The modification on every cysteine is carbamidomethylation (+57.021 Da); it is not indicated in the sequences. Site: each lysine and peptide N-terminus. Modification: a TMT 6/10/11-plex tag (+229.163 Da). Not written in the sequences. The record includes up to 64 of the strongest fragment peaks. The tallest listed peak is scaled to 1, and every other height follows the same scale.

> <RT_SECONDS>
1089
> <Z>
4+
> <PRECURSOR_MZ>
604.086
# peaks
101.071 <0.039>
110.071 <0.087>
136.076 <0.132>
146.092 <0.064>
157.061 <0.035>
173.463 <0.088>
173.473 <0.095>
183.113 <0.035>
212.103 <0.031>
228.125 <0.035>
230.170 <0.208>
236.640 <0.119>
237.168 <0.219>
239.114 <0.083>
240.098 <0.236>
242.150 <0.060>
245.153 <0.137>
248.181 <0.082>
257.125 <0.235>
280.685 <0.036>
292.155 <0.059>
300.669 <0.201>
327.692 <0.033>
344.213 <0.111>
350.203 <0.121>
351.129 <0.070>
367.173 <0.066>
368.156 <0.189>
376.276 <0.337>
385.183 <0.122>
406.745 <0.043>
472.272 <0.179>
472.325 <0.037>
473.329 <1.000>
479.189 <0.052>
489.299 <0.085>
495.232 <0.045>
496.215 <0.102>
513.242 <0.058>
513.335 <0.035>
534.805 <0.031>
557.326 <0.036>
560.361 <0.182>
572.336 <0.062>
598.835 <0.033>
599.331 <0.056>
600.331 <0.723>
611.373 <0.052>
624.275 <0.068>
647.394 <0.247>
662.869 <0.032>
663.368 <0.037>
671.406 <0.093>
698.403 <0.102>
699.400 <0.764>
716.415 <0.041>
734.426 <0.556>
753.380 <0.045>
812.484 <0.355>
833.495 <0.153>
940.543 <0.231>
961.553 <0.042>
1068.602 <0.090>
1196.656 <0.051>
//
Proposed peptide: NQQVLQQQQQQVSSSPK [0.99]
PTMs: only the fixed ones
Formula: C96[13C]8H175N29[15N]2O34
Calculated mass: 2412.3127 Da
Backbone bonds with an ion: 15 of 16
Observed mass: 2412.315 Da
Residues the ladder does not order: none
Annotated peaks: 101.071: Q immonium, 230.170: tag ion, 237.168: y2(2+), 242.150: internal LQ, 257.125: internal QQ, 280.685: y3(2+), 344.213: b1, 376.276: y1, 385.183: internal QQQ, 472.272: b2, 473.329: y2, 513.242: internal QQQQ, 560.361: y3, 572.336: a3, 600.331: b3, 647.394: y4, 671.406: a4, 699.400: b4, 716.415: y5-H2O, 734.426: y5, 812.484: b5, 833.495: y6, 940.543: b6, 961.553: y7, 1068.602: b7, 1196.656: b8

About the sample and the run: The material is from Thermochaetoides thermophila. Sample details: strain: CGMCC 3.17990; material: mycelium; medium: CCM medium; time: 3 days growth; temperature: 30, 50 and 55 °C mixed in one TMT set; fraction: 2. For digestion, trypsin was used. Fragment spectra were generated by HCD and measured on Q Exactive Plus.